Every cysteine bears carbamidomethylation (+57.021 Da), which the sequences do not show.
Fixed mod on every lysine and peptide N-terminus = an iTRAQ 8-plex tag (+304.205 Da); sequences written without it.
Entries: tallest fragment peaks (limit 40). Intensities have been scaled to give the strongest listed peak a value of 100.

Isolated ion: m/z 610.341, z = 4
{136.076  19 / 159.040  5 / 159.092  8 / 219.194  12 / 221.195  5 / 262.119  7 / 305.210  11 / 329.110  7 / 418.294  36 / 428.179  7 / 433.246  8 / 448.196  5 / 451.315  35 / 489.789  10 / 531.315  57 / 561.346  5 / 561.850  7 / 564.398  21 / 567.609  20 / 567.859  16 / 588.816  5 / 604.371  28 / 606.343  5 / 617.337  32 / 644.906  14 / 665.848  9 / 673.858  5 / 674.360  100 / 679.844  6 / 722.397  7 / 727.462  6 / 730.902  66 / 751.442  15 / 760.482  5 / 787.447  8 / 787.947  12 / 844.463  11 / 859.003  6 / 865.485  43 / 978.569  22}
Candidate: IWFNLLNGDPEREVK
How sure: confident, 99%
Modified residues: only the fixed ones; Bonds covered: 9 of 14; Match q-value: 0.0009; From protein: Uncharacterized protein (PHATR_54197, B5Y5F3); Species: Phaeodactylum tricornutum; Precursor neutral mass: 2437.335 Da
Ions assigned: 451.315 y1 +K | 531.315 y6^2 | 617.337 y8^2 +GD | 674.360 y9^2 +N | 730.902 y10^2 +L | 787.447 y11^2 +L | 844.463 y12^2 +N | 418.294 b1 +I | 604.371 b2 +W | 751.442 b3 +F | 865.485 b4 +N | 978.569 b5 +L | 665.848 y9-17^2 | 262.119 int FN | 448.196 int WFN | 159.092 imm(W) | 305.210 intact tag | 787.947 y11^2 isotope

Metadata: The sample comes from Phaeodactylum tricornutum. The sample: material: cells. Proteins were proteolysed with trypsin. The experiment used LTQ Orbitrap Velos as its mass spectrometer.